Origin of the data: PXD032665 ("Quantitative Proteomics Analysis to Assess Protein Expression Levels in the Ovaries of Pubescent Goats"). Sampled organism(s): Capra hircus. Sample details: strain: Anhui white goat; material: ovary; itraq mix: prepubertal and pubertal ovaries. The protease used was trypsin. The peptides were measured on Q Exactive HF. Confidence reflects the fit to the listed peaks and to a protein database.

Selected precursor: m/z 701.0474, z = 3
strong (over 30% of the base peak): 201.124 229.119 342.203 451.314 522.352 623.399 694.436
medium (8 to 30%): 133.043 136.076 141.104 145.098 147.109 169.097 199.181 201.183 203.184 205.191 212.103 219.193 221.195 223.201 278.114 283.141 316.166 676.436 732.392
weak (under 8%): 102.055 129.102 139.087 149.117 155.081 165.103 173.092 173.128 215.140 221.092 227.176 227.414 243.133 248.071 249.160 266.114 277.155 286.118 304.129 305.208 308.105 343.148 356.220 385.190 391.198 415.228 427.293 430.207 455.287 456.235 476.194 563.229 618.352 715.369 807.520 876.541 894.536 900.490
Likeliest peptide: VELLYNPAFC(+57.02)SLATAK(+304.21) [high, 99%]
Monoisotopic mass: 2100.1232 Da | Precursor error: -1.4 ppm | Share of listed intensity explained: 78% | Bonds covered: 11 of 15 | Observed mass: 2100.120 Da
Peaks accounted for: 229.119 [b(2)+], 451.314 [y(1)+], 201.124 [a(2)+], 342.203 [b(3)+], 623.399 [y(3)+], 522.352 [y(2)+], 694.436 [y(4)+], 169.097 [int(PA)], 136.076 [imm(Y)], 732.392 [b(6)+], 133.043 [imm(C(cam))], 316.166 [int(PAF)], 278.114 [int(YN)], 141.104 [int(PA-CO)], 212.103 [int(NP)], 145.098 [int(AT-CO)], 676.436 [y(4)-H2O+], 199.181 [int(LL-CO)], 283.141 [int(NPA)], 243.133 [int(EL)], 227.176 [int(LL)], 455.287 [b(4)+], 356.220 [int(ELL)], 900.490 [b(8)+], 715.369 [b(6)-NH3+], 876.541 [y(6)-H2O+], 476.194 [int(PAFC(+57.02))], 102.055 [imm(E)], 807.520 [y(5)+], 173.092 [int(AT)], 277.155 [int(LY)], 308.105 [int(FC(+57.02))], 391.198 [int(LYN)], 618.352 [b(5)+], 563.229 [int(PAFC(+57.02)S)], 427.293 [a(4)+], 155.081 [int(AT-H2O)], 215.140 [int(EL-CO)], 249.160 [int(LY-CO)], 248.071 [int(C(+57.02)S)], 430.207 [int(NPAF)]